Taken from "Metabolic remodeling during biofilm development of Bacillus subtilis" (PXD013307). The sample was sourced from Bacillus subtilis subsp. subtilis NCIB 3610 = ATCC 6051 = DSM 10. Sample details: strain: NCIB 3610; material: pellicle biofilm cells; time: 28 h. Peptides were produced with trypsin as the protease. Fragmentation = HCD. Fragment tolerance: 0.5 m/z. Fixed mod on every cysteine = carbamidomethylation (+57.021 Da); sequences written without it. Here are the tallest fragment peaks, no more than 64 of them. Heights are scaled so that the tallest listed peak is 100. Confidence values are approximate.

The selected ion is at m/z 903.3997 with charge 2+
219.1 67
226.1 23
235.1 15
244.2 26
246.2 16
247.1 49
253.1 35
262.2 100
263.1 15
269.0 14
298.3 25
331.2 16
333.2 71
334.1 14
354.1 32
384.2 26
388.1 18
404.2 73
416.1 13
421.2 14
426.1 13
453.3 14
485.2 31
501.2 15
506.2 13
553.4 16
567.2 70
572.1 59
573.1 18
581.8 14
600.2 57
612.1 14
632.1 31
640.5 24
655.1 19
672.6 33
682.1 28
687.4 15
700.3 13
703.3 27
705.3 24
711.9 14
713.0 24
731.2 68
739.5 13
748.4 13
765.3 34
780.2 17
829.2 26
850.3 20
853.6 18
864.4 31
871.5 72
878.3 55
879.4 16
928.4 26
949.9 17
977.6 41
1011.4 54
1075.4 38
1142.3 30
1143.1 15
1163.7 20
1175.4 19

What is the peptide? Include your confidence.
VFTDHMFVM[+15.9949]DYAADK
ID confidence: 0.99

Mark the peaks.
262.2 (y2) | 404.2 (y4) | 333.2 (y3) | 567.2 (y5) | 731.2 (b6) | 219.1 (a2) | 600.2 (b5) | 878.3 (b7) | 247.1 (b2) | 1075.4 (y9) | 672.6 (y11++) | 682.1 (y6) | 703.3 (a6) | 829.2 (y7) | 928.4 (y8) | 850.3 (a7) | 780.2 (y13++) | 879.4 (b7 M+1)